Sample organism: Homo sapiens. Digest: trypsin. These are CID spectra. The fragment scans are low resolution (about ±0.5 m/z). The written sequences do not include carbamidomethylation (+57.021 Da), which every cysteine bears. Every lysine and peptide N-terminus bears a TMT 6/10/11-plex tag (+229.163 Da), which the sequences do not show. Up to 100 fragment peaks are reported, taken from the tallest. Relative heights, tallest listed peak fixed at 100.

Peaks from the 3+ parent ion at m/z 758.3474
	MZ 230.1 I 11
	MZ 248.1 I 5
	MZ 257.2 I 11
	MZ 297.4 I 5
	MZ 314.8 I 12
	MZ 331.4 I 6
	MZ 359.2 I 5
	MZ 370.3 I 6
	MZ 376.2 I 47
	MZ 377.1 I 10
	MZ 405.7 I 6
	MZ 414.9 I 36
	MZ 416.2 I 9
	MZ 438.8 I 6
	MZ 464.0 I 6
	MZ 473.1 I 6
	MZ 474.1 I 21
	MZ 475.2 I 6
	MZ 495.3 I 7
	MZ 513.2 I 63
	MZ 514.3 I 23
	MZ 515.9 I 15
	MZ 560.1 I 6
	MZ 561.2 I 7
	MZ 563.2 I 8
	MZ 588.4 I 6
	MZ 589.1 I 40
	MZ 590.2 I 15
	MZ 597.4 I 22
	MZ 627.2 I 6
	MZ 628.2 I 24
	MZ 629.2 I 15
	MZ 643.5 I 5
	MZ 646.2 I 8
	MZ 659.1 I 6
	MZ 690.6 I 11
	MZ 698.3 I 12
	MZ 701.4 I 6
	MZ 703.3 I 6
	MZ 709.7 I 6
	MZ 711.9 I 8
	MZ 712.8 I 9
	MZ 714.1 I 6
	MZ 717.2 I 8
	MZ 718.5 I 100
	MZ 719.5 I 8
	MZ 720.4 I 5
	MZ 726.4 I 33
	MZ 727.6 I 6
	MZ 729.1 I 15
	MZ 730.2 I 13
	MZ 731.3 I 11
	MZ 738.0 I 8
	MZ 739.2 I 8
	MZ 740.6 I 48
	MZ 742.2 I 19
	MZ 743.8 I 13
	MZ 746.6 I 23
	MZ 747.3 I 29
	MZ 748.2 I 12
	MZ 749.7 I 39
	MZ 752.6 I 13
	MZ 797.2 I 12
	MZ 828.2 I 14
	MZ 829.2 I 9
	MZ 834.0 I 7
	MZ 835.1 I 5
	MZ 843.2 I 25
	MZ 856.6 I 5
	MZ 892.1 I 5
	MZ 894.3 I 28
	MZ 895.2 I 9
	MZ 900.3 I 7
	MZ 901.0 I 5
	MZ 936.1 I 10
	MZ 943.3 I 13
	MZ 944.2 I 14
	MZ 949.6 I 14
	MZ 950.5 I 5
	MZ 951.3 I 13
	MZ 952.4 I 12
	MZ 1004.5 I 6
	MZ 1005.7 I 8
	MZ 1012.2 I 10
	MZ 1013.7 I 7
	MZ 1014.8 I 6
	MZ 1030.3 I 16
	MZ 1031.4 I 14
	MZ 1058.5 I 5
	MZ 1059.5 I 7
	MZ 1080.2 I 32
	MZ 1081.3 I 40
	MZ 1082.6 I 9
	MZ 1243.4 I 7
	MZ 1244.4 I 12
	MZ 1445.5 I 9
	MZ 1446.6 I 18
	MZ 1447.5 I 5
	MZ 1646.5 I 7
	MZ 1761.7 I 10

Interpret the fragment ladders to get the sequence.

The precursor at m/z 758.3474 with charge 3+ has a neutral mass of 2272.020 Da.

Starting from water plus a proton (19.018), the y series reads from the C-terminus:
y1 376.2: +357.2 = K(+229.16)
y2 513.2: +137.0 = H
y3 628.2: +115.0 = D
y5 828.2: +200.0 = possibly A + E, or L/I + S, or T + V
y6 943.3: +115.1 = D
y7 1030.3: +87.0 = S
MH+ exceeds the last y ion by 1242.7, corresponding to a gap, left open

b ions, from the N-terminus, starting at a proton (1.007):
b2 474.1: +473.1 = possibly D + E, or F + P, or L/I + M, or M(+15.99) + P, after taking off the terminal +229.16
b3 589.1: +115.0 = D
b4 646.2: +57.1 = G
b5 747.3: +101.1 = T
b6 894.3: +147.0 = F
b7 951.3: +57.0 = G
b9 1243.4: +292.1 = possibly E + Y
b11 1445.5: +202.1 = possibly A + M, or D + S, or T + T

The steps fix [473.1]DGTFG[292.1]SD[200.0]DHK, where a mass stands for residues that they leave open.

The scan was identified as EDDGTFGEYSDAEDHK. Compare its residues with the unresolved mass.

The gap of 473.1 is [+229.1629]-ED, calculated 473.232.
The gap of 292.1 is EY, calculated 292.106.
The gap of 200.0 is AE, calculated 200.080.
Peptide mass: 2272.017 Da (calculated).

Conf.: 99%
Fragment annotation: 376.2 (y1), 513.2 (y2), 257.2 (y2(2+)), 628.2 (y3), 314.8 (y3(2+)), 828.2 (y5), 414.9 (y5(2+)), 943.3 (y6), 1030.3 (y7), 515.9 (y7(2+)), 597.4 (y8(2+)), 690.6 (y10(2+)), 843.2 (y13(2+)), 900.3 (y14(2+)), 474.1 (b2), 589.1 (b3), 646.2 (b4), 747.3 (b5), 894.3 (b6), 951.3 (b7), 1243.4 (b9), 1445.5 (b11), 495.3 (y2-H2O), 714.1 (b11-H2O(2+)), 749.7 (b12-H2O(2+)), 561.2 (a3), 949.6 (b15(2+) or y15-NH3(2+)), 752.6 (parent-H2O(3+)), 377.1 (y1 isotope), 475.2 (b2 isotope), 514.3 (y2 isotope), 590.2 (b3 isotope), 748.2 (b5 isotope), 829.2 (y5 isotope), 895.2 (b6 isotope)